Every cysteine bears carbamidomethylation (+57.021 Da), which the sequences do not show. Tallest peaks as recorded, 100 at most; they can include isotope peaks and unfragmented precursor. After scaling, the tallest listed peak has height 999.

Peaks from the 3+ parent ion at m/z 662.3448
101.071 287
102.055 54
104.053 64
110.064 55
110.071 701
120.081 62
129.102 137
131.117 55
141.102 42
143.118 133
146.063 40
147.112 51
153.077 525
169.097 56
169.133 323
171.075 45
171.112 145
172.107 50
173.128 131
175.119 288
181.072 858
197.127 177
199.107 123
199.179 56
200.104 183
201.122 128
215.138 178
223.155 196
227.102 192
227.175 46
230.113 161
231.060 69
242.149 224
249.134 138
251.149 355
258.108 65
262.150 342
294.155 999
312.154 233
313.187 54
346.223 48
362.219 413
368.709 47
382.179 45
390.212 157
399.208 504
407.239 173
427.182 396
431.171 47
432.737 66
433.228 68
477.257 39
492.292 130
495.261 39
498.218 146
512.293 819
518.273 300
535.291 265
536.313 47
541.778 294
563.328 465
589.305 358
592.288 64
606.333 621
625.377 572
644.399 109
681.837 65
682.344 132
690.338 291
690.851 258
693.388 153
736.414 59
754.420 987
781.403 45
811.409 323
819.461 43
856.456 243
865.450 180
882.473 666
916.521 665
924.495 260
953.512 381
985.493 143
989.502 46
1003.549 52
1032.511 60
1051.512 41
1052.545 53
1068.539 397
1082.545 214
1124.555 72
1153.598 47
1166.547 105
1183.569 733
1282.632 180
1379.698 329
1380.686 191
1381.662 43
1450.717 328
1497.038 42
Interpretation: [Carbamyl]-HLLQAPVDDAQEILHSR (90%)
Molecular formula: C85H137N27O28
Error: -0.0 ppm
Matched intensity: 71%
Observed mass: 1984.013 Da
Annotated peaks:
101.071  Q immonium
102.055  E immonium
110.071  H immonium
141.102  int(AP-CO)
153.077  a(1)
169.097  int(AP)
169.133  int(PV-CO)
175.119  y(1)
181.072  b(1)
197.127  int(PV)
199.179  int(LL-CO)
200.104  y(3)(2+)
223.155  int(LH-CO)
227.175  int(LL)
230.113  int(QE-CO)
231.060  int(DD)
242.149  int(LQ)
251.149  int(LH)
258.108  int(QE)
262.150  y(2)
294.155  b(2)
312.154  int(PVD)
313.187  y(5)(2+)
368.709  y(6)-H2O(2+)
382.179  y(3)-NH3
399.208  y(3)
407.239  b(3)
427.182  int(PVDD)
432.737  y(7)-H2O(2+)
433.228  y(7)-NH3(2+)
477.257  y(8)(2+)
495.261  y(4)-NH3
498.218  int(PVDDA)
512.293  y(4)
518.273  b(4)-NH3
535.291  b(4)
589.305  b(5)-NH3
592.288  y(10)(2+)
606.333  b(5)
625.377  y(5)
681.837  y(12)-NH3(2+)
690.338  y(12)(2+)
736.414  y(6)-H2O
754.420  y(6)
865.450  y(7)-NH3
882.473  y(7)
953.512  y(8)
1032.511  b(9)
1051.512  y(9)-NH3
1068.539  y(9)
1166.547  y(10)-NH3
1183.569  y(10)
1282.632  y(11)
1379.698  y(12)
1450.717  y(13)

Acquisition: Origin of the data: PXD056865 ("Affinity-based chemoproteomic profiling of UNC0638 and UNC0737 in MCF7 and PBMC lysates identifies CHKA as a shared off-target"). The sample was taken from Homo sapiens. Sample conditions: strain: peripheral blood mononuclear cells; material: whole cell lysate; extract: affinity pull-down on immobilised UNC0965 (biotinylated UNC0638). Protease used: trypsin. The data come from Q Exactive. Multiply charged fragments may be listed at their singly charged m/z, since the data were charge-deconvoluted.